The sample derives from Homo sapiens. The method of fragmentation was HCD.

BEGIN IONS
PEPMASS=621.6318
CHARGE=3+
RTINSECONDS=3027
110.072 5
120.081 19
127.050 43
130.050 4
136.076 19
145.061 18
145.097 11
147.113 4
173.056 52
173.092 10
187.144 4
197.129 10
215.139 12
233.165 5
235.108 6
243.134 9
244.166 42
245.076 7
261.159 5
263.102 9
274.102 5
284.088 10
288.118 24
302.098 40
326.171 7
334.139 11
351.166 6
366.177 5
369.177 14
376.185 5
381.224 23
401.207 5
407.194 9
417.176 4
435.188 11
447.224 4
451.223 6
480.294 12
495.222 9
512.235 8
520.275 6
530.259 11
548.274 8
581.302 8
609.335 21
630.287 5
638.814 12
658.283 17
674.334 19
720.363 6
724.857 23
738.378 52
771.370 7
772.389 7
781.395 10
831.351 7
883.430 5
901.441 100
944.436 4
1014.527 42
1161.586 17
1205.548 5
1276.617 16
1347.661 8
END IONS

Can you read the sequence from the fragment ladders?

The precursor m/z of 621.6318 at charge 3+ translates to a neutral mass of 1861.874 Da.

The y series goes from the C-terminus, and its starting value is water plus a proton (19.018):
y1 147.113: +128.095 = K
y2 244.166: +97.053 = P
y3 381.224: +137.058 = H
y4 480.294: +99.070 = V
y5 609.335: +129.041 = E
y6 738.378: +129.043 = E
y7 901.441: +163.063 = Y
y8 1014.527: +113.086 = L/I
y9 1161.586: +147.059 = F
y10 1276.617: +115.031 = D
y11 1347.661: +71.044 = A
Delta mass, final y ion to intact peptide (MH+): 515.22 = a gap, left open

With a proton (1.007) as the starting point, the b ladder from the N-terminus reads:
b2 173.056: +172.049 = perhaps D + G (order unknown)
b3 302.098: +129.042 = E

Between the cleavages of b 302.098 and y 1347.661, by the precursor mass: 214.13 = perhaps L/I + T (order unknown)

Sequence with mass gaps: [gap 172.049]E[gap 214.13]ADFLYEEVHPK. Any L could be I.

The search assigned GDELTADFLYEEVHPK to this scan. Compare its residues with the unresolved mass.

The gap of 172.049 is GD, calculated 172.048.
The gap of 214.13 is LT, calculated 214.132.
Its calculated mass is 1861.873 Da, and the precursor gives 1861.874.

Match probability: 0.99
Annotated peaks:
m/z 110.072: Imm-H
m/z 120.081: Imm-F
m/z 136.076: Imm-Y
m/z 145.061: a2
m/z 145.097: int(TA-CO)
m/z 147.113: y1
m/z 173.056: b2
m/z 173.092: int(TA)
m/z 187.144: int(LT-CO)
m/z 197.129: int(LT-H2O)
m/z 215.139: int(LT)
m/z 233.165: int(FL-CO)
m/z 235.108: int(DF-CO)
m/z 243.134: int(EL)
m/z 244.166: y2
m/z 245.076: int(DE)
m/z 261.159: int(FL)
m/z 263.102: int(DF)
m/z 274.102: a3
m/z 284.088: b3-H2O
m/z 288.118: int(TAD)
m/z 302.098: b3
m/z 334.139: int(ADF)
m/z 366.177: int(EVH)
m/z 376.185: int(DFL)
m/z 381.224: y3
m/z 435.188: int(TADF)
m/z 447.224: int(ADFL)
m/z 451.223: y7²⁺
m/z 480.294: y4
m/z 495.222: int(EEVH)
m/z 581.302: y9²⁺
m/z 609.335: y5
m/z 638.814: y10²⁺
m/z 674.334: y11²⁺
m/z 720.363: y6-H2O
m/z 724.857: y12²⁺
m/z 738.378: y6
m/z 772.389: y13-H2O²⁺
m/z 781.395: y13²⁺
m/z 831.351: b8-H2O
m/z 883.430: y7-H2O
m/z 901.441: y7
m/z 944.436: b9-H2O
m/z 1014.527: y8
m/z 1161.586: y9
m/z 1276.617: y10
m/z 1347.661: y11